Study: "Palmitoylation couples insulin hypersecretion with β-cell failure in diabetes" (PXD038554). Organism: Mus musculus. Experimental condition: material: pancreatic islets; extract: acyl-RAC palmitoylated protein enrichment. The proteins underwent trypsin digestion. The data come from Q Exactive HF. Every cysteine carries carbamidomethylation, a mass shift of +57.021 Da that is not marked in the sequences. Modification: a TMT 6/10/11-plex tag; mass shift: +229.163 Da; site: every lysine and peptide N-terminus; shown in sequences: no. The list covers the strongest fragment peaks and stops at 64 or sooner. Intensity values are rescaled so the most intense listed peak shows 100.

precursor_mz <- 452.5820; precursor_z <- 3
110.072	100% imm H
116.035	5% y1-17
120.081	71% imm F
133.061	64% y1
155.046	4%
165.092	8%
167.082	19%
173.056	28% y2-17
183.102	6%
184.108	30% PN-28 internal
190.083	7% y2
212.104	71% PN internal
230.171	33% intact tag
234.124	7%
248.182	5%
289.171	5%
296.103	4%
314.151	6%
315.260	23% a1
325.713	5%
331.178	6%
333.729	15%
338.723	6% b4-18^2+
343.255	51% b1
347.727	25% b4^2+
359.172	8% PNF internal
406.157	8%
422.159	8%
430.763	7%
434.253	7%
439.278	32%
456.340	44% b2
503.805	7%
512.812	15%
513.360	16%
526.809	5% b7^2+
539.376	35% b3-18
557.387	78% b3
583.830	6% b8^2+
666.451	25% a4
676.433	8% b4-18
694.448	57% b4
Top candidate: IITHPNFNGN, probability 0.99
Formula: C58[13C]4H95N16[15N]O17 | Monoisotopic mass: 1354.7196 Da | Precursor error: +3.3 ppm | Explained intensity: 80% | Cleavages seen: 7 of 9 | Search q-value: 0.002 | From protein: Trypsin (P00761) | Cleavage: one end was not made by the enzyme | Order not fixed by the main ion series: P5-F7